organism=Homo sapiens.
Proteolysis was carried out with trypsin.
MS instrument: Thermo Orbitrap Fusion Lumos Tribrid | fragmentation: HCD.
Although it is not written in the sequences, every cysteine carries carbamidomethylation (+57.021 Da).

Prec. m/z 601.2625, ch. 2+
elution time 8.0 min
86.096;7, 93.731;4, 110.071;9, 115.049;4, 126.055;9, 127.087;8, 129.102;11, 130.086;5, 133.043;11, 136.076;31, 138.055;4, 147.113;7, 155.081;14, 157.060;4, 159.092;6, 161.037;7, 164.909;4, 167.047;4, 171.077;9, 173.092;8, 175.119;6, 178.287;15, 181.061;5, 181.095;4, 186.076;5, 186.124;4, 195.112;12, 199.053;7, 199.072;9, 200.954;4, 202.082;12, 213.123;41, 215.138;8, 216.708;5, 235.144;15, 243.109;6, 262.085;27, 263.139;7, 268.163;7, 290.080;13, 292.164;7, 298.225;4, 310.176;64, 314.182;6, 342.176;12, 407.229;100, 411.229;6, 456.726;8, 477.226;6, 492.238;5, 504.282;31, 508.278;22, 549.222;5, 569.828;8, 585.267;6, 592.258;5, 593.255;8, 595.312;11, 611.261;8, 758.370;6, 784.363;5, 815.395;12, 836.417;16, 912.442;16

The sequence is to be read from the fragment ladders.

The precursor at m/z 601.2625, charge 2+, has a neutral mass of 1200.510 Da.

y ladder, read from the C-terminal end, beginning with water plus a proton (19.018):
y1 147.113: +128.095 = K
y2 310.176: +163.063 = Y
y3 411.229: +101.053 = T
y4 508.278: +97.049 = P
y5 595.312: +87.034 = S
y6 758.370: +163.058 = Y
y7 815.395: +57.025 = G
y8 912.442: +97.047 = P
Subtracting the last y ion from MH+: 289.08 = a mass that would fit C(+57.02) + E

Reading, N- to C-terminus: [289.08 Da]PGYSPTYK (unresolved stretches are given as masses).

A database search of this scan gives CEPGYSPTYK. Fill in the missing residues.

Gap 289.08 -> C[Carbamidomethyl]E (289.073)
Total: 1200.512 Da calculated, 1200.510 Da from the precursor.

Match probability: 99%
Peak identities:
310.176 → y2
136.076 → immonium Y
262.085 → a2
508.278 → y4
912.442 → y8
290.080 → b2
815.395 → y7
129.102 → y1-H2O
595.312 → y5
133.043 → a1
456.726 → y8²⁺
147.113 → y1
292.164 → y2-H2O
411.229 → y3
758.370 → y6
592.258 → parent-H2O²⁺
130.086 → y1-NH3